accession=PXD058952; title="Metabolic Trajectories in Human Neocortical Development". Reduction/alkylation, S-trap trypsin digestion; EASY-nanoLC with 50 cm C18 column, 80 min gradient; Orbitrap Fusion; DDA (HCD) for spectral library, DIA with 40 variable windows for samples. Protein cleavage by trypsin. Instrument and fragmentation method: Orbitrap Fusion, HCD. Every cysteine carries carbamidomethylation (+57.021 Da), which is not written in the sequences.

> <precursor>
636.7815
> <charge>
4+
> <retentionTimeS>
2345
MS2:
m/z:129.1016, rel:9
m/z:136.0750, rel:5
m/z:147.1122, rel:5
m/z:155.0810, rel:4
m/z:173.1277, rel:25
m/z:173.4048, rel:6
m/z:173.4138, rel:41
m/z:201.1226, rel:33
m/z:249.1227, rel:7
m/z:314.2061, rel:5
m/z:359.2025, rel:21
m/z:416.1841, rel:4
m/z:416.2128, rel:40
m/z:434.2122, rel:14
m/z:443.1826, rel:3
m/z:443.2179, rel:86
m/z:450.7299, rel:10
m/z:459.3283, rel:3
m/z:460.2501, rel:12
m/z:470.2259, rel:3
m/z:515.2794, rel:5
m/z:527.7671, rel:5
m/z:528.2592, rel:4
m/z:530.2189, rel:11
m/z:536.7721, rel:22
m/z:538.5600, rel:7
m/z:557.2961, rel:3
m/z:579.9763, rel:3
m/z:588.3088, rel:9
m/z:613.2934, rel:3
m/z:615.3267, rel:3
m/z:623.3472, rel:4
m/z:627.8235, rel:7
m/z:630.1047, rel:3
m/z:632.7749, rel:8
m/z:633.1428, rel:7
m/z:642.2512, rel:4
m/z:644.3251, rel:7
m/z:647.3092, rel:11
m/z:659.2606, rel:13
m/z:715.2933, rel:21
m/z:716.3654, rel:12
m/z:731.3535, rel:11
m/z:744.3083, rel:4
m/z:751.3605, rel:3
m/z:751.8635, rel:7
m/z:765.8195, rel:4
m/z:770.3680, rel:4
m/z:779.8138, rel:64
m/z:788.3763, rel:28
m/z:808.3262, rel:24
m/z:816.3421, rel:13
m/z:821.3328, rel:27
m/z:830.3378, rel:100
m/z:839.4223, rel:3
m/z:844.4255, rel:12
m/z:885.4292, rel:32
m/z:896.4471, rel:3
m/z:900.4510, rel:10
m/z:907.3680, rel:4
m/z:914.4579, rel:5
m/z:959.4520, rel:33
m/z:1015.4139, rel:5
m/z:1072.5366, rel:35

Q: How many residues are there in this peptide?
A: Its length is 23 residues.

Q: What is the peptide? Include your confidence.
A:
1. REEDEPEERSGDETPGSEVPGDK, almost certain

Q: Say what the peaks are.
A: b14 2+ = 830.3378; y9 2+ = 443.2179; b13 2+ = 779.8138; y4 = 416.2128; y9 = 885.4292; y8 = 788.3763; b14-H2O 2+ = 821.3328; b12 2+ = 715.2933; y9-H2O 2+ = 434.2122; b5 = 659.2606; b4 = 530.2189; y7 = 731.3535; y1-H2O = 129.1016; y6 = 644.3251; y5 = 515.2794; y1 = 147.1122; b18 2+ = 1015.4139; y8-H2O = 770.3680; int(PG) = 155.0810; b16 2+ = 907.3680; b7 2+ = 443.1826; int(PGSEV) = 470.2259

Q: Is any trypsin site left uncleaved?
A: Missed cleavage count: 2; located after R1 and R9.